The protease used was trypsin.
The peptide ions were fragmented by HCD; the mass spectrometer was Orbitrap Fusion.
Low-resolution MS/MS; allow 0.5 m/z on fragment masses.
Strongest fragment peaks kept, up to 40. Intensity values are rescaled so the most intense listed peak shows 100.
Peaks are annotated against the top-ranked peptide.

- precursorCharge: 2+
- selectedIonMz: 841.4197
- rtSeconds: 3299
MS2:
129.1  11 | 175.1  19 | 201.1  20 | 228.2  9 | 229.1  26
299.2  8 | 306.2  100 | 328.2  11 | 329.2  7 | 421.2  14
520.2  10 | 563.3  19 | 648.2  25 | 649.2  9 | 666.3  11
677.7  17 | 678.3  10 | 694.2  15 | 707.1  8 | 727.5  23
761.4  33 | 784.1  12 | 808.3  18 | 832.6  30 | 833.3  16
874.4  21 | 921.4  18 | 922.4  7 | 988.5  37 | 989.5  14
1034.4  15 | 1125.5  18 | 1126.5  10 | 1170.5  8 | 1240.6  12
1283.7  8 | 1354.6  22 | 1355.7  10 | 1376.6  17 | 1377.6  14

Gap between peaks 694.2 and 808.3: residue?
The gap amounts to 114.1; the matching residue is asparagine (N) at residue mass 114.0.

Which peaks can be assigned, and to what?
y1 +R	175.1
y2 +M	306.2
y3 +D	421.2
y4 +V	520.2
y5 +Q	648.2
y6 +I	761.4
y7 +I	874.4
y8 +N	988.5
y9 +H	1125.5
y9^2	563.3
y10 +D	1240.6
y11 +N	1354.6
y11^2	678.3
y12^2 +V	727.5
y13^2 +L	784.1
b2 +DL	229.1
b3 +V	328.2
b6 +NDH	694.2
b7 +N	808.3
b8 +I	921.4
b9 +I	1034.4
b12 +QVD	1376.6
a2	201.1
a6	666.3
p-H2O^2	832.6
p-NH3^2	833.3
y5 iso1	649.2
b8 iso1	922.4
y8 iso1	989.5
y9 iso1	1126.5
y11 iso1	1355.7
b12 iso1	1377.6

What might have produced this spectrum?
1. DLVNDHNIIQVDMR [almost certain]